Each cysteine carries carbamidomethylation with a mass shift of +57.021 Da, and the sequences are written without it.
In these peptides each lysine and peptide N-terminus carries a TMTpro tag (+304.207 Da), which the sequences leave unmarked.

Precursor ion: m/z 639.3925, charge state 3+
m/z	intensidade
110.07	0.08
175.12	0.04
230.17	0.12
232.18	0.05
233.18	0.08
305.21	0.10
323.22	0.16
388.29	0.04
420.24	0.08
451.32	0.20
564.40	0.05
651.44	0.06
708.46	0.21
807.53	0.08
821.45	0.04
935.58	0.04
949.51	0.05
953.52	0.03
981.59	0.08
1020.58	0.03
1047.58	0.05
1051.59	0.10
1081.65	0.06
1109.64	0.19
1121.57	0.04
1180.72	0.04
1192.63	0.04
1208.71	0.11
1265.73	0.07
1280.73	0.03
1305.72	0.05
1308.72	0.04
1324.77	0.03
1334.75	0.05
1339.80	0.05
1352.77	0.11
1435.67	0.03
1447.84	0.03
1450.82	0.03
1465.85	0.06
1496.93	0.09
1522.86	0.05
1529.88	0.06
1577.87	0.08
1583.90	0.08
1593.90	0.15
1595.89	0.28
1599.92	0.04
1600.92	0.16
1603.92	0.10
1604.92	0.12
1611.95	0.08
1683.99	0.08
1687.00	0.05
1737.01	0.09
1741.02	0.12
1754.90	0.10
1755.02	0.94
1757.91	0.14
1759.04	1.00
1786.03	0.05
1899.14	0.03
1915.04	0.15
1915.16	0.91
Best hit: DKEQVGSIK (0.99)
Modified residues: only the fixed ones; Calculated mass: 1915.1560 Da; Precursor error: -0.2 ppm; Explained intensity: 22%; Protein match: non-specific serine/threonine protein kinase (Ttbk2, A0A8I6AER0)
Ions assigned: 708.46 = y4, 451.32 = y1, 1109.64 = b4, 1208.71 = b5, 1352.77 = b7, 305.21 = intact tag, 1496.93 = y8, 807.53 = y5, 420.24 = b1, 981.59 = b3, 1265.73 = b6, 1465.85 = b8, 1081.65 = a4, 651.44 = y3, 1334.75 = b7-18, 564.40 = y2, 1180.72 = a5, 935.58 = y6, 1447.84 = b8-18, 1324.77 = a7

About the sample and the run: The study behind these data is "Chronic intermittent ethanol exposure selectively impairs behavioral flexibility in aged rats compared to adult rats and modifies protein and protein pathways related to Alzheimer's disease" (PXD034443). Origin (species): Rattus norvegicus. Experimental condition: material: hippocampus; time: aged (70 weeks old at start); tmt mix: ethanol gavage and water gavage rats; fraction: 17. Enzyme used for proteolysis: trypsin. The spectra were recorded on Q Exactive HF.